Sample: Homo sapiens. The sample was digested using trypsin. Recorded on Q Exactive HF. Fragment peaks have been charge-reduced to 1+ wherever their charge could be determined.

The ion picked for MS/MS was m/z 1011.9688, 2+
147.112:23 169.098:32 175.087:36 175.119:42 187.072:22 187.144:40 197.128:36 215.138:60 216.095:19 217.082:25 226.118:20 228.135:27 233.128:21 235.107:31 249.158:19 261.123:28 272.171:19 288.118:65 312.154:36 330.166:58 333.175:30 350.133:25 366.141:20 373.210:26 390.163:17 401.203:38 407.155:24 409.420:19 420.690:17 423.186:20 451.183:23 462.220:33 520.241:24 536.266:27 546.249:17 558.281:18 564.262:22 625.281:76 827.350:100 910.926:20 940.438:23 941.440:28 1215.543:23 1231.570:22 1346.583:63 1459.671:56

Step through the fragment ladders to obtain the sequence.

Converting the precursor at m/z 1011.9688 (2+) to neutral mass gives 2021.923 Da.

For the y series, read from the C-terminus and start from water plus a proton (19.018):
y1 147.112: +128.094 = K
y 333.175: +186.063 = a mass that would fit W, or A + D, or E + G
y 462.220: +129.045 = E
y 625.281: +163.061 = Y
y 827.350: +202.069 = a mass that would fit A + M, or C + V, or D + S
y 940.438: +113.088 = L/I
y 1231.570: +291.132 = a mass that would fit Q + Y
y 1346.583: +115.013 = D
y 1459.671: +113.088 = L/I
Subtract the last y ion from the whole peptide (MH+): 563.26 = an unassigned stretch

Here is the b series, read from the N-terminus and starting from a proton (1.007):
b2 215.138: +214.131 = a mass that would fit L/I + T
b3 330.166: +115.028 = D
b4 401.203: +71.037 = A
b5 564.262: +163.059 = Y

Together the steps give (214.131 Da)DAYLD(291.132 Da)L(202.069 Da)YE(186.063 Da)K, with each open stretch written as its mass. Read L as L or I.

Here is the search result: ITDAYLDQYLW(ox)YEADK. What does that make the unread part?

214.131: IT, 214.132 by calculation
291.132: QY, 291.122 by calculation
202.069: W(ox), 202.074 by calculation
186.063: AD, 186.064 by calculation
The whole peptide comes to 2021.926 Da, against 2021.923 measured.

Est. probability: 90%
Ion assignments:
| m/z | ion |
|---|---|
| 147.112 | y1 |
| 187.072 | internal DA |
| 187.144 | a2 |
| 197.128 | b2-H2O |
| 215.138 | b2 |
| 217.082 | internal TD |
| 235.107 | internal AY |
| 288.118 | internal TDA |
| 312.154 | b3-H2O |
| 330.166 | b3 |
| 333.175 | y3 |
| 350.133 | internal DAY |
| 366.141 | internal W(ox)Y |
| 373.210 | a4 |
| 401.203 | b4 |
| 407.155 | internal DQY |
| 451.183 | internal TDAY |
| 462.220 | y4 |
| 520.241 | internal YLDQ |
| 536.266 | a5 |
| 546.249 | b5-H2O |
| 564.262 | b5 |
| 625.281 | y5 |
| 827.350 | y6 |
| 940.438 | y7 |
| 1231.570 | y9 |
| 1346.583 | y10 |
| 1459.671 | y11 |